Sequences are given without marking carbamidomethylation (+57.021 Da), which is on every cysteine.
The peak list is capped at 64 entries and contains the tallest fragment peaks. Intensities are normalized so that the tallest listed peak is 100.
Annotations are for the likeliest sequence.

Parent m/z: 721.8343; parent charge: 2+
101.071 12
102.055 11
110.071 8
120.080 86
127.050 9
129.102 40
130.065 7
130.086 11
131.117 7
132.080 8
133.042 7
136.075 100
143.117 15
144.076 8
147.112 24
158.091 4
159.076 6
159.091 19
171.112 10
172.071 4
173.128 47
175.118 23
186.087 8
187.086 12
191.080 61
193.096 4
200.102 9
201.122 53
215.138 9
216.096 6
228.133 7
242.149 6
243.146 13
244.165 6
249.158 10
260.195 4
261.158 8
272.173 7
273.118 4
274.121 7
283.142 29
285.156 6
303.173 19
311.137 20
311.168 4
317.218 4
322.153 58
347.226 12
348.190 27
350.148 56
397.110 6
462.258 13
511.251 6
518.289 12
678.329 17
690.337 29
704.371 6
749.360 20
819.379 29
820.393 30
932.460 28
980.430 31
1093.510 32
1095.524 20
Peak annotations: 147.112 -> y1; 260.195 -> y2; 347.226 -> y3; 462.258 -> y4; 678.329 -> y6; 749.360 -> y7; 820.393 -> y8; 980.430 -> y9; 1093.510 -> y10; 350.148 -> b2; 129.102 -> y1-H2O; 130.086 -> y1-NH3; 322.153 -> a2; 133.042 -> imm(C(cam)); 136.075 -> imm(Y); 159.091 -> imm(W)
Best candidate: YWLCAATDDSIK (firm)
Modifications: only the fixed ones | Formula: C64H95N15O21S | Mass error: -0.5 ppm | Bond coverage: 9 of 11 | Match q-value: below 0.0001 | Source protein: Uncharacterized protein (PHATRDRAFT_28694, B7G365) | Position in protein: 253-264

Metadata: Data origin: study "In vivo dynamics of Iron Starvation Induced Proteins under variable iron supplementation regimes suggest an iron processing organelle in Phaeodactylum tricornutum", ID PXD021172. This sample is of Phaeodactylum tricornutum origin. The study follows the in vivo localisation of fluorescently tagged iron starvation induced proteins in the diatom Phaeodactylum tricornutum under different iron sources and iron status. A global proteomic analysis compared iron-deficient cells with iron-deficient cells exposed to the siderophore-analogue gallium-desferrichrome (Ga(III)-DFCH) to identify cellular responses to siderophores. Sample conditions: material: cells. Proteins were subjected to digestion with trypsin. These spectra were measured on Q Exactive Plus.